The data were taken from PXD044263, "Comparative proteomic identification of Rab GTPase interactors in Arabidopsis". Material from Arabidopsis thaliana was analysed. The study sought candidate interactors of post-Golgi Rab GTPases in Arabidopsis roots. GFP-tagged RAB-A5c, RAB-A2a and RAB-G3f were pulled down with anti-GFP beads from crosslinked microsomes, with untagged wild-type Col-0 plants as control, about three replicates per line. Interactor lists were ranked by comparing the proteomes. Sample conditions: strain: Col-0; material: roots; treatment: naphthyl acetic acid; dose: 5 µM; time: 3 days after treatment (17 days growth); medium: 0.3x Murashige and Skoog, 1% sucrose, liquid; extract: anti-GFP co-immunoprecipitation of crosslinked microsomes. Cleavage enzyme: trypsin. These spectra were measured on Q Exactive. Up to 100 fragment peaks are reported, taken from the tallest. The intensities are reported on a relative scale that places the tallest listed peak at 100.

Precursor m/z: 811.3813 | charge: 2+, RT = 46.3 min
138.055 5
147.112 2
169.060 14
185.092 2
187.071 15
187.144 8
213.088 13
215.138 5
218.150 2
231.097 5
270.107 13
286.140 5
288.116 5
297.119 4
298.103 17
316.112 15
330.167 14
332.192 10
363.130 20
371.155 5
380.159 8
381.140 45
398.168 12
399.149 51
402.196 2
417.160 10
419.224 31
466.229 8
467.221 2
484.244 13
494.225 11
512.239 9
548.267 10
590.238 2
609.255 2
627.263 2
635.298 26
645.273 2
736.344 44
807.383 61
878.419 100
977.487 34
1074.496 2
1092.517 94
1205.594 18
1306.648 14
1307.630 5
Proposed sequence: EGQ(+0.98)TIDVAATSESNAK [99%]
Mods: deamidation on Q3; Elemental formula: C65H108N18O30; Calculated monoisotopic mass: 1620.7479 Da; Mass error: +0.1 ppm; Matched intensity: 80%; Bond coverage: 14 of 15; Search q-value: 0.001; Observed mass: 1620.748 Da
Annotated peaks:
147.112 → y1+
169.060 → b2-H2O+
187.071 → b2+
187.144 → int(TI-CO)
213.088 → int(Q(+0.98)T-H2O)
215.138 → int(TI)
218.150 → y2+
231.097 → int(Q(+0.98)T)
286.140 → int(DVA)
288.116 → a3+
298.103 → b3-H2O+
316.112 → b3+
330.167 → int(TID)
332.192 → y3+
399.149 → b4-H2O+
402.196 → y4-NH3+
417.160 → b4+
419.224 → y4+
512.239 → b5-H2O+
548.267 → y5+
627.263 → b6-H2O+
635.298 → y6+
645.273 → b6+
736.344 → y7+
807.383 → y8+
878.419 → y9+
977.487 → y10+
1074.496 → b11+
1092.517 → y11+
1205.594 → y12+
1306.648 → y13+